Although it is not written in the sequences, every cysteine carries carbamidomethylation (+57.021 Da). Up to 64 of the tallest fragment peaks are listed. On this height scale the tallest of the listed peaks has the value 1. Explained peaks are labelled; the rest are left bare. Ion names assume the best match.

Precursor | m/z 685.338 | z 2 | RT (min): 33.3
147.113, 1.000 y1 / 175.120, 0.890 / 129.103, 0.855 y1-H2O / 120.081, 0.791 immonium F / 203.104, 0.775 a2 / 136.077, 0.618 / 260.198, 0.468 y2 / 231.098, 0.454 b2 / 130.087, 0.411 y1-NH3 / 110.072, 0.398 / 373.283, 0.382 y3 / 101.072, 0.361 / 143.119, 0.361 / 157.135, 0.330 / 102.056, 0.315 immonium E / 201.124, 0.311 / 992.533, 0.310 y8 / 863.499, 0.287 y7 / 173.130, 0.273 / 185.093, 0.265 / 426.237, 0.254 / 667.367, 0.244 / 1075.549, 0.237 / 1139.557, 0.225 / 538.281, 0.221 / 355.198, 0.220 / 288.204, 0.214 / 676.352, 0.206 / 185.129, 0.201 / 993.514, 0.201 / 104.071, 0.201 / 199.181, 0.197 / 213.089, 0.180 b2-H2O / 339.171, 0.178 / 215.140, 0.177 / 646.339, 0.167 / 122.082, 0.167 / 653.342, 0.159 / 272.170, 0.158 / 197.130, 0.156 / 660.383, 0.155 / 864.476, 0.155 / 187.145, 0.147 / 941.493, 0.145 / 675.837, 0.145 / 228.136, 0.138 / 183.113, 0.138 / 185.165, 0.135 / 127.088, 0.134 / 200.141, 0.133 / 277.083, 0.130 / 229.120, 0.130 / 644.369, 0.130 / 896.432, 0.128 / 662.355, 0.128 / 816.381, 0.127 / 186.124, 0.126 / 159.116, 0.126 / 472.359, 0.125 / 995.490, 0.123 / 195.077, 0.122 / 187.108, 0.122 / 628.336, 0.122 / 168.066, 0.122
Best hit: TEM[+15.9949]EN[+0.9840]EFVLIK
Conf.: strong
Other candidates: none
Modifications: oxidation on M3 and deamidation on N5
Theoretical neutral mass: 1368.6483 Da
Share of listed intensity explained: 37%
Source protein: Keratin, type II cytoskeletal 8 (KRT8, P05787)
Residues: 187-197
Precursor neutral mass: 1368.661 Da
Order taken from the database: T1-E2, N5-V8

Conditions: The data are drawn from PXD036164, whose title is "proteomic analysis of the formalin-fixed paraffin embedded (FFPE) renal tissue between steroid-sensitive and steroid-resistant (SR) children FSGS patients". The material is from Homo sapiens. Conditions of this sample: material: kidney biopsy, formalin-fixed paraffin-embedded; clinical group: focal segmental glomerulosclerosis (children). Protein cleavage by trypsin. Instrument: Q Exactive HF; fragmentation: HCD.